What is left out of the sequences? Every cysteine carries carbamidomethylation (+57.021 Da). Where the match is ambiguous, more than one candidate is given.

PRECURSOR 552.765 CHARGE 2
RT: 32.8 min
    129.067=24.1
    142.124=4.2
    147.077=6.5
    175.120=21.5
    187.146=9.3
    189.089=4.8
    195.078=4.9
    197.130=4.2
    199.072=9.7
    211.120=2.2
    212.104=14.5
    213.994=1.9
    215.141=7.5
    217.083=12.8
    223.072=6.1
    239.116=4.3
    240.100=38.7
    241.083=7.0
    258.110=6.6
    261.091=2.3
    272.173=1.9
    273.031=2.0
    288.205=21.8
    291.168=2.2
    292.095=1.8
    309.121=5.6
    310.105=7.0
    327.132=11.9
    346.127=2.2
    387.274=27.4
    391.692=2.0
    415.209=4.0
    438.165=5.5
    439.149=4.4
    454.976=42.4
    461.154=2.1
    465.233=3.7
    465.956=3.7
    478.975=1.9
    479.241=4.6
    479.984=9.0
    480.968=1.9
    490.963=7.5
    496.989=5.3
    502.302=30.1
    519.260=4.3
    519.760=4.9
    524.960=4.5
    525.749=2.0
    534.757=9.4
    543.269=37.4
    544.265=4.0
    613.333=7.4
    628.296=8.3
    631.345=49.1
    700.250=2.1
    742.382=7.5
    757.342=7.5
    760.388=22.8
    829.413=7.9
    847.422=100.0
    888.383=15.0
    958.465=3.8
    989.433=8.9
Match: Q[Deamidated]QSEEDVLR
Confidence in the match: moderate
Competing matches: QQ[Deamidated]SEEDVLR - very low
Taxon: Homo sapiens
Matched peaks, assuming the first: 175.120 (y1), 288.205 (y2), 387.274 (y3), 502.302 (y4), 631.345 (y5), 760.388 (y6), 847.422 (y7), 258.110 (b2), 613.333 (y5-H2O), 742.382 (y6-H2O), 829.413 (y7-H2O), 415.209 (y7-H2O++), 479.241 (y8-H2O++), 240.100 (b2-H2O), 241.083 (b2-NH3), 327.132 (b3-H2O), 700.250 (b6-H2O), 189.089 (int(SE-CO)), 199.072 (int(SE-H2O)), 217.083 (int(SE)), 346.127 (int(SEE)), 461.154 (int(SEED))

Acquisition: The sample originates from Homo sapiens. The protease used was trypsin. MS2 fragmentation method: HCD.